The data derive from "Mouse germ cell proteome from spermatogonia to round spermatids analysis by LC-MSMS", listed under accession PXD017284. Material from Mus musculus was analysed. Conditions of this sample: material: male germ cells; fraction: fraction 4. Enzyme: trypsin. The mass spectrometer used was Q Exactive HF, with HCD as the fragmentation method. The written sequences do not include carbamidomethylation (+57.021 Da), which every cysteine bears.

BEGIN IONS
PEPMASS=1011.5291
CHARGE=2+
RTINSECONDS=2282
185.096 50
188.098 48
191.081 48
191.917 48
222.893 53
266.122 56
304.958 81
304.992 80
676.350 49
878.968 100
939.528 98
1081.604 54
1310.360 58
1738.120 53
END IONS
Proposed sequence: HGAPGPSHTVAAPQAAAAAALR
How sure: 60%
Runners-up: another sequence or form (40%)
Observed mass: 2021.044 Da
Fragment ions: y10 = 939.528 | y12 = 1081.604 | y19++ = 878.968 | b3 = 266.122